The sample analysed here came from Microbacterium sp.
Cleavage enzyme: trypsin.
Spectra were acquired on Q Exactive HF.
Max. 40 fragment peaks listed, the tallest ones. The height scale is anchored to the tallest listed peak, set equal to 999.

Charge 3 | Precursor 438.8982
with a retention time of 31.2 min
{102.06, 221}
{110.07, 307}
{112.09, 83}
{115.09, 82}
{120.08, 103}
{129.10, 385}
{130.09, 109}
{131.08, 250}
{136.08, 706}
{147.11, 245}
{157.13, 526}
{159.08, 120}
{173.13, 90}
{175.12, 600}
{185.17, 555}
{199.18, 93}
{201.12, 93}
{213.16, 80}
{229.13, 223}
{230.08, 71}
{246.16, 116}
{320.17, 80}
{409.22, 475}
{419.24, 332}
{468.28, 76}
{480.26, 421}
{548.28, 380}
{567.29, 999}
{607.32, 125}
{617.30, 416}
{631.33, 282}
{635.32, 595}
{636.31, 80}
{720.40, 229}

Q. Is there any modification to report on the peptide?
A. No, nothing to report.

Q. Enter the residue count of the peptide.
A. Length: 11 residues.

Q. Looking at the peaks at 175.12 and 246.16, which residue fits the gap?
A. Taking the difference yields 71.04, in agreement with alanine (A), residue mass 71.04.

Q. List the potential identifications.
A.
1) RYVESLSAYAR [secure]

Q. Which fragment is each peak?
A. 567.29 [y5+], 136.08 [imm(Y)], 175.12 [y1+], 635.32 [b5+], 409.22 [y3+], 480.26 [y4+], 617.30 [b5-H2O+], 548.28 [b4+], 419.24 [b3+], 131.08 [internal SA-CO], 229.13 [y2-NH3+], 102.06 [imm(E)], 159.08 [internal SA], 246.16 [y2+], 201.12 [internal SL], 173.13 [internal SL-CO], 112.09 [imm(R-NH3)], 320.17 [b2+]